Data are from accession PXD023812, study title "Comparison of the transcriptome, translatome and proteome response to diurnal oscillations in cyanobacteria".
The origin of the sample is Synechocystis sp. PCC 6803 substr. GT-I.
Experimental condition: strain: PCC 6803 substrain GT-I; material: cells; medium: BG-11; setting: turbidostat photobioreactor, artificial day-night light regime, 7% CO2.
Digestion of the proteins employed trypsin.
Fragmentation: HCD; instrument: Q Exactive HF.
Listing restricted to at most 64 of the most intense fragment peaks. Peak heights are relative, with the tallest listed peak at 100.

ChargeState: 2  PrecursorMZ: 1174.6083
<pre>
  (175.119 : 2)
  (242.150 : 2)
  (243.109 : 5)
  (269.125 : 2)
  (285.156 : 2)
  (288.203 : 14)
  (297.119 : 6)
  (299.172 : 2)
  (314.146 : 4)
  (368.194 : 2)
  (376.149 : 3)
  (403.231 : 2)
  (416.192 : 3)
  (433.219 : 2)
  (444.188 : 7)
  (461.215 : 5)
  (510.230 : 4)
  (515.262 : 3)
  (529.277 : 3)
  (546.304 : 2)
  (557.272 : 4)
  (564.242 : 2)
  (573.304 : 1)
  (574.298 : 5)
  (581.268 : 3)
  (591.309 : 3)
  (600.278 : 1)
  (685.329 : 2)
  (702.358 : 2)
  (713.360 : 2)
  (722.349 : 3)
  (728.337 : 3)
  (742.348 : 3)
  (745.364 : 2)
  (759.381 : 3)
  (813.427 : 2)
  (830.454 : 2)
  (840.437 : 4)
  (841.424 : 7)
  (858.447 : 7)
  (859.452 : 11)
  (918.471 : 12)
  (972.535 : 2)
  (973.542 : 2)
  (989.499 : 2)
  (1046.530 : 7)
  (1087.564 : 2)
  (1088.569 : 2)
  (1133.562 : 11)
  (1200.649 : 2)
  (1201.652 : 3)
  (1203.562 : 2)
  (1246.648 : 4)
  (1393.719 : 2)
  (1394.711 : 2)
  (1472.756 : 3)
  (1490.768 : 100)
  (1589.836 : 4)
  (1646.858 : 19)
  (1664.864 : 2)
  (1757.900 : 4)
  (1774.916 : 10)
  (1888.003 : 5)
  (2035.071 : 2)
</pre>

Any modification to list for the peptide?
No, none.

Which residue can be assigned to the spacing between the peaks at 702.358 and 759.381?
A difference of 57.023 is observed; it matches glycine (G), residue mass 57.021.

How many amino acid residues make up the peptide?
The peptide has 23 residues.

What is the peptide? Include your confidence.
GNAAFIQGVPFLSGAPVMSTDLR (confidence 0.98)

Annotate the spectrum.
175.119 -> y(1), 242.150 -> internal IQ, 243.109 -> b(3), 285.156 -> internal QGV, 288.203 -> y(2), 297.119 -> b(4)-17, 299.172 -> internal IQG, 314.146 -> b(4), 403.231 -> y(3), 433.219 -> a(5), 444.188 -> b(5)-17, 461.215 -> b(5), 546.304 -> a(6), 557.272 -> b(6)-17, 573.304 -> y(5)-18, 574.298 -> b(6), 591.309 -> y(5), 685.329 -> b(7)-17, 702.358 -> b(7), 722.349 -> y(6), 742.348 -> b(8)-17, 759.381 -> b(8), 830.454 -> a(9), 840.437 -> b(9)-18, 841.424 -> b(9)-17, 858.447 -> b(9), 918.471 -> y(8), 1046.530 -> y(10), 1133.562 -> y(11), 1246.648 -> y(12), 1393.719 -> y(13), 1394.711 -> y(13)+i, 1472.756 -> y(14)-18, 1490.768 -> y(14), 1589.836 -> y(15), 1646.858 -> y(16), 1757.900 -> b(18), 1774.916 -> y(17), 1888.003 -> y(18), 2035.071 -> y(19)

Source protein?
UDP-N-acetylglucosamine 1-carboxyvinyltransferase (murA, Q55673), residues 365 to 387.